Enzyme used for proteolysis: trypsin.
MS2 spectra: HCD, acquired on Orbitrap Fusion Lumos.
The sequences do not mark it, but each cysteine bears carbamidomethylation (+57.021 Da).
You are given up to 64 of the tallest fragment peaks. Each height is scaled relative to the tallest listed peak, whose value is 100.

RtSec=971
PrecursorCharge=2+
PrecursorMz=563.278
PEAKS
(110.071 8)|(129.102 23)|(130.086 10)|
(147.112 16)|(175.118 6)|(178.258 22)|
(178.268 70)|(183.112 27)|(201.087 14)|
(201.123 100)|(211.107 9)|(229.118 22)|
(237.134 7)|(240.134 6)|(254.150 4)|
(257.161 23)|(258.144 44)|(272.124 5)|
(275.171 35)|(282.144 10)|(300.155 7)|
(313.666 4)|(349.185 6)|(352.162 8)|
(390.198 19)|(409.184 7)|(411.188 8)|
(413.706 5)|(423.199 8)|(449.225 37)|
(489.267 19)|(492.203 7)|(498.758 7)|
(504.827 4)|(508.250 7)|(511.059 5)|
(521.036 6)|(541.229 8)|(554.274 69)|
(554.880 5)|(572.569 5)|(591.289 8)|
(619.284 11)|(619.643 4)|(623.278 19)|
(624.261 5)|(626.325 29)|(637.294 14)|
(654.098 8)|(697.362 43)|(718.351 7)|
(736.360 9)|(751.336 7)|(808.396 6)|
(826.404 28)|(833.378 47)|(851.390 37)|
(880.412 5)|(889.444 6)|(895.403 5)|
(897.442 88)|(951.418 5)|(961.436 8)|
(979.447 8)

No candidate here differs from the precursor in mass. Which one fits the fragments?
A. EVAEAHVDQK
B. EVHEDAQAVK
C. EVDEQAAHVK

EVAEAHVDQK, option A. Ion types: b and y; matched: 19 for A, 6 for B and 6 for C.

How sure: 99%
What each peak is: 147.112: y1, 275.171: y2, 390.198: y3, 489.267: y4, 626.325: y5, 313.666: y5^2, 697.362: y6, 349.185: y6^2, 826.404: y7, 413.706: y7^2, 897.442: y8, 449.225: y8^2, 498.758: y9^2, 229.118: b2, 300.155: b3, 637.294: b6, 736.360: b7, 851.390: b8, 979.447: b9, 129.102: y1-18, 130.086: y1-17, 257.161: y2-18, 258.144: y2-17, 808.396: y7-18, 880.412: y8-17, 211.107: b2-18, 282.144: b3-18, 411.188: b4-18, 619.284: b6-18, 718.351: b7-18, 833.378: b8-18, 961.436: b9-18, 201.123: a2, 554.274: parent-18^2, 201.087: internal AE, 237.134: internal HV, 272.124: internal AEA, 352.162: internal HVD, 409.184: internal AEAH, 423.199: internal AHVD, 110.071: H immonium